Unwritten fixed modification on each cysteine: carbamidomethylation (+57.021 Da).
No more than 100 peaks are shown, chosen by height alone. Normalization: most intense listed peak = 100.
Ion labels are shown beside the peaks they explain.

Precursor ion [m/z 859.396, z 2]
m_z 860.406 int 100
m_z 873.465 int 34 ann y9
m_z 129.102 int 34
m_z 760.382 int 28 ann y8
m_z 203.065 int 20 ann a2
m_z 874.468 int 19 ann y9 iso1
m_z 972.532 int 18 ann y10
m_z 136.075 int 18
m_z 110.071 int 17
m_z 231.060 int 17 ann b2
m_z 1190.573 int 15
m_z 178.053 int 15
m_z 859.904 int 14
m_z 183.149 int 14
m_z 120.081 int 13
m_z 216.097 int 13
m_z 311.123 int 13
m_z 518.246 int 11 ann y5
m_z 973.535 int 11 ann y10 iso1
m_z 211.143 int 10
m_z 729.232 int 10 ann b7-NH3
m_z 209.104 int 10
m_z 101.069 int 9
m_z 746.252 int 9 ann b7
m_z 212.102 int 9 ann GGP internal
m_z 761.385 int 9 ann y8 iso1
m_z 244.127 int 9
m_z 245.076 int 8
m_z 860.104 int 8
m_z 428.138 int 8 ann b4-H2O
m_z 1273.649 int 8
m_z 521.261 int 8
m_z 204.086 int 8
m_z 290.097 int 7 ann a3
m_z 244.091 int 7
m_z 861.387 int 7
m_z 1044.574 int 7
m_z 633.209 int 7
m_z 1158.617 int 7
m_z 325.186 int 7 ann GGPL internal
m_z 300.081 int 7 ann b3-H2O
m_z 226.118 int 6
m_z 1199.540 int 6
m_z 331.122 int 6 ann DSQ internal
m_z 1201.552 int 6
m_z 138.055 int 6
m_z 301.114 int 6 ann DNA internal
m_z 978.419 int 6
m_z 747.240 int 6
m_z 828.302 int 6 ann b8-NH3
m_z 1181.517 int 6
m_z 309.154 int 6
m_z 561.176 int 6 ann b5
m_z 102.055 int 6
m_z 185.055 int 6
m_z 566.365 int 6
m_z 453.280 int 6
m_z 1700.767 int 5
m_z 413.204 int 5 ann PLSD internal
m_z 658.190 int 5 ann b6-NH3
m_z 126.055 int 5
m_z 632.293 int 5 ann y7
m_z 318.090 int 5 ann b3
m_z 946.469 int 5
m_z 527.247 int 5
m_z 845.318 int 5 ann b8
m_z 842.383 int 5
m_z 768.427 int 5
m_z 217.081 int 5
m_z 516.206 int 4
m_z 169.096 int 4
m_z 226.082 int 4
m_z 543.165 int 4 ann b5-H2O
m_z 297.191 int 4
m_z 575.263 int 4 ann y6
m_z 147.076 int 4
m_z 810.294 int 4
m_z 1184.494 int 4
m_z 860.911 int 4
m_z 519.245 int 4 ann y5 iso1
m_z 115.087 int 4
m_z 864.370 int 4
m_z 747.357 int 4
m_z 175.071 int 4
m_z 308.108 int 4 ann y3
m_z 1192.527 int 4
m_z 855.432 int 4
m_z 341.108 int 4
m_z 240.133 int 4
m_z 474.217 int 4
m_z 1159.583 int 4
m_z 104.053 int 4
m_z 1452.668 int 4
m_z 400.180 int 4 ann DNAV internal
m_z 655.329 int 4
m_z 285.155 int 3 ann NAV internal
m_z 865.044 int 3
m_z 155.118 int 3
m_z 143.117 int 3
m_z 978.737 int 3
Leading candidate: DDSQDNAVLKGGPLSDS
Estimated probability: 0.99
Could also be: none
Intensity explained: 34%; Backbone bonds with an ion: 10 of 16; Neutral mass: 1716.777 Da

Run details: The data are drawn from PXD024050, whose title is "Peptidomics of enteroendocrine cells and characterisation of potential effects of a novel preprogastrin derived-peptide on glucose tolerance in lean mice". organism=Mus musculus. No protease was added before measurement. Recorded on Q Exactive.